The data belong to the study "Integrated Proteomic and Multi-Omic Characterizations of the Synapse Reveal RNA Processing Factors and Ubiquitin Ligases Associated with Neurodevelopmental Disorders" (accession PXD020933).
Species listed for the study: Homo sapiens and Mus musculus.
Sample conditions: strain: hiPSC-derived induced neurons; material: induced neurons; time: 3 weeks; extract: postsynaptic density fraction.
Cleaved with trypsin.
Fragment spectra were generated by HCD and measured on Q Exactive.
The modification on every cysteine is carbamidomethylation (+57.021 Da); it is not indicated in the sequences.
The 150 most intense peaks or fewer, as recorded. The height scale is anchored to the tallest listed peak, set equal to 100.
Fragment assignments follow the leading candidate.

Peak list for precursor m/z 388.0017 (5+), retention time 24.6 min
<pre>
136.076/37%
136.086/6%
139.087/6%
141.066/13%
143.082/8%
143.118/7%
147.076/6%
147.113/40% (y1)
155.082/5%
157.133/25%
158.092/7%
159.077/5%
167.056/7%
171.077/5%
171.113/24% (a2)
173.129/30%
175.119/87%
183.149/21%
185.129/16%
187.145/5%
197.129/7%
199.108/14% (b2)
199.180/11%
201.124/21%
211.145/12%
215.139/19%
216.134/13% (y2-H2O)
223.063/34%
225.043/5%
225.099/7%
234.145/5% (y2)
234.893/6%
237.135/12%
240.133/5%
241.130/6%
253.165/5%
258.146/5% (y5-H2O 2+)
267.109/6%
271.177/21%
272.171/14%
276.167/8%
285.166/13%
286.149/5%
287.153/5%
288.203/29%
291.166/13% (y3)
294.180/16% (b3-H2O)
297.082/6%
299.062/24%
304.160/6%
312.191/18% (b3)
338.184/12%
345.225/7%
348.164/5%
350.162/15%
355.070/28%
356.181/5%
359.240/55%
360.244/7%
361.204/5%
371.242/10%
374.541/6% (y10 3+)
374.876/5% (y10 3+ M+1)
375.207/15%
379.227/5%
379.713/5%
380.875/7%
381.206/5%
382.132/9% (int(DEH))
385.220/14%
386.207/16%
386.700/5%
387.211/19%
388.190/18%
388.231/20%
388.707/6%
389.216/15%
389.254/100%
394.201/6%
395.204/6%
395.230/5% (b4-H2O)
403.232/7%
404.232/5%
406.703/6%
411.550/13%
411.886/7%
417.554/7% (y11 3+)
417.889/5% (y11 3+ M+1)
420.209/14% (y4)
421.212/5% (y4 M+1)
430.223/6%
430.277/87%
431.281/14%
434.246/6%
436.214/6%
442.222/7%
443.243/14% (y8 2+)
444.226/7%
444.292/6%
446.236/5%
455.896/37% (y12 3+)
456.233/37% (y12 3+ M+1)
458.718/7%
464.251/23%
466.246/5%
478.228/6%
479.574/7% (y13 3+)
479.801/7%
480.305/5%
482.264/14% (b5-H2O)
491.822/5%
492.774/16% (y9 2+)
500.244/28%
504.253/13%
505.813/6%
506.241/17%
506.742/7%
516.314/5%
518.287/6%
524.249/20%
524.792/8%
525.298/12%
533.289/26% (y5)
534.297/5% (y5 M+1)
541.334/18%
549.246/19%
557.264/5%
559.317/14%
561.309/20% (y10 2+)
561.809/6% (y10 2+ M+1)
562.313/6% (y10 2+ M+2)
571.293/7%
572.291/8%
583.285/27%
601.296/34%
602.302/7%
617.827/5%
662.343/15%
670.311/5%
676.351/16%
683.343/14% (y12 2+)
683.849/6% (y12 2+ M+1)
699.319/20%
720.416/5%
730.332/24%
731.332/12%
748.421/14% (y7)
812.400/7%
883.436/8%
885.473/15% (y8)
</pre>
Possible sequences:
- TPLTSADEHVHSKLEGSK 99%
Mass error: +1.2 ppm; Cleavages seen: 14 of 17; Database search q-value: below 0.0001; Protein: Centrosomal protein of 170 kDa (CEP170, Q5SW79); Residues whose order the peaks leave open: T1-P2, T4-S5, S12-K13